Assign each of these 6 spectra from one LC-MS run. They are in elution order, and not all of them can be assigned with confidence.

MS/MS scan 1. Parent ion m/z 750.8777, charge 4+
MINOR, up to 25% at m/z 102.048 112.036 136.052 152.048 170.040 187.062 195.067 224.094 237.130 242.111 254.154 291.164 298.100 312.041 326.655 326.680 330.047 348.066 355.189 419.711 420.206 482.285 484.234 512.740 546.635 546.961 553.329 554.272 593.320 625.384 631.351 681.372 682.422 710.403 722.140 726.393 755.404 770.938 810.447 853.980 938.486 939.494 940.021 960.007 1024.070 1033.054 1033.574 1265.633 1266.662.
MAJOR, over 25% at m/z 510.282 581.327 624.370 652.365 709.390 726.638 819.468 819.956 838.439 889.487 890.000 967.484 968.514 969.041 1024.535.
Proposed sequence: RPGAGAAAGEEGTASPGGTT(ph)PSRPRPGASTAK
Assignment confidence: about even
Alternatives: RPGAGAAAGEEGTASPGGT(ph)TPSRPRPGASTAK (less likely); RPGAGAAAGEEGTAS(ph)PGGTTPSRPRPGASTAK (less likely); RPGAGAAAGEEGTASPGGTTPS(ph)RPRPGASTAK (less likely)
Same sequence; the site is what is uncertain.
Assignments under the best match: 291.164 (b7^2+), 326.680 (b8^2+), 355.189 (b9^2+), 419.711 (b10^2+), 482.285 (a6), 484.234 (b11^2+), 510.282 (b6), 512.740 (b12^2+), 554.272 (b13-18^2+), 581.327 (b7), 631.351 (y7), 652.365 (b8), 810.447 (y17-98^2+), 889.487 (y19-98^2+), 968.514 (y21-98^2+)

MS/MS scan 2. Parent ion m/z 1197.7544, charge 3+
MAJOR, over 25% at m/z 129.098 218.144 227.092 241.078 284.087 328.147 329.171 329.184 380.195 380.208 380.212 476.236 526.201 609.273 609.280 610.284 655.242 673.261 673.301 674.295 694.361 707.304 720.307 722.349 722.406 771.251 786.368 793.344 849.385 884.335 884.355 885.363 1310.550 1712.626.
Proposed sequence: RM(ox)GT(ph)NDLPET(ph)TDDEEGDDDDDDDEDEEEAK
Assignment confidence: less likely
Alternatives: RM(ox)GT(ph)NDLPETT(ph)DDEEGDDDDDDDEDEEEAK (less likely)
Same sequence; the site is what is uncertain.
Assignments under the best match: 329.184 (y3-18), 476.236 (y4), 720.307 (y6), 771.251 (b6), 884.335 (b7)

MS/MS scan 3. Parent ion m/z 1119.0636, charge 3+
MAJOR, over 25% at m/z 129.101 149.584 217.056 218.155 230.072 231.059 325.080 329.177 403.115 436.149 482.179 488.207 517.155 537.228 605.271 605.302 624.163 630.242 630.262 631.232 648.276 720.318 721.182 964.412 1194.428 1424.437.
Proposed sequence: M(ox)GTNDLPETT(ph)DDEEGDDDDDDDEDEEEAK
Assignment confidence: less likely
Alternatives: M(ox)GTNDLPET(ph)TDDEEGDDDDDDDEDEEEAK (less likely)
Same sequence; the site is what is uncertain.
Assignments under the best match: 129.101 (y1-18), 329.177 (y3-18), 605.271 (y5), 630.262 (b6-18), 631.232 (b6-17), 648.276 (b6), 720.318 (y6), 1194.428 (y10)

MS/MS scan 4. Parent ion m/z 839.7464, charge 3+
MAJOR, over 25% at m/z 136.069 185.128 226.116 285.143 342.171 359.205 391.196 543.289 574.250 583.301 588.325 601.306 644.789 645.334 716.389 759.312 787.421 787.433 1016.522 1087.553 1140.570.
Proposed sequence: S(ph)PSPDRAAAAAAAAAAATQAAGTGASPR
Assignment confidence: less likely
Alternatives: SPS(ph)PDRAAAAAAAAAAATQAAGTGASPR (less likely)
Same sequence; the site is what is uncertain.
Assignments under the best match: 359.205 (y3), 644.789 (b14^2+), 645.334 (y7), 1016.522 (y11), 1087.553 (y12), 1140.570 (y13-18)

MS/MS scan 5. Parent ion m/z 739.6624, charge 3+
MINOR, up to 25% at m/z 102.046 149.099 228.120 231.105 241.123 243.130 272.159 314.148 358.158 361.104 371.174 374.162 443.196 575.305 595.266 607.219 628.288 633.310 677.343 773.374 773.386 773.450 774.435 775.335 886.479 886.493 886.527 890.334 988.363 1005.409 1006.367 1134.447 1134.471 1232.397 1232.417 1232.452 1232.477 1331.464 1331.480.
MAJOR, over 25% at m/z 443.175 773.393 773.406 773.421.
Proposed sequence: (pyro)-QTS(ph)RAS(ph)VDDEVLPTDEIAK
Assignment confidence: about even
Alternatives: (pyro)-QT(ph)SRAS(ph)VDDEVLPTDEIAK (less likely); (pyro)-QT(ph)S(ph)RASVDDEVLPTDEIAK (less likely)
Same sequence; the site is what is uncertain.
Assignments under the best match: 575.305 (y5), 607.219 (b5), 773.406 (y7), 886.493 (y8), 890.334 (b8-98), 1232.397 (b10), 1331.464 (b11)

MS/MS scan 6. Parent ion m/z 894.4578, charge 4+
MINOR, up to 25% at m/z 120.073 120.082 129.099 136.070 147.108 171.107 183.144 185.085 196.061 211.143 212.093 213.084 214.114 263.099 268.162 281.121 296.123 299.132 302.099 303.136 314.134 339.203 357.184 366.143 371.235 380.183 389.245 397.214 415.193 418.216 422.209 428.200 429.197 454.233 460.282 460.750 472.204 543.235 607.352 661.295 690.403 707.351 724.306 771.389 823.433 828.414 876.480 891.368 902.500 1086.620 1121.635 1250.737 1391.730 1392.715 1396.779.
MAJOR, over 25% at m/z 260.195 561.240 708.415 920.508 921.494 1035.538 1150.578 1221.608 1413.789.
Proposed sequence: VNGGPLGEGLDKLYPGGSFDPLGLADDPDTFAELK
Assignment confidence: about even
Assignments: 120.082 (F immonium), 260.195 (y2), 371.235 (y3-18), 389.245 (y3), 460.282 (y4), 460.750 (y8^2+), 607.352 (y5), 690.403 (y6-18), 707.351 (b8-17), 708.415 (y6), 823.433 (y7), 876.480 (b10-18)

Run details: The analysed material came from Chlamydomonas reinhardtii. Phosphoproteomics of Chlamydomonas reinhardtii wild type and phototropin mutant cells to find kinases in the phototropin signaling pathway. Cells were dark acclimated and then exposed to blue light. Proteins were digested with trypsin. For these measurements the instrument was TripleTOF 5600.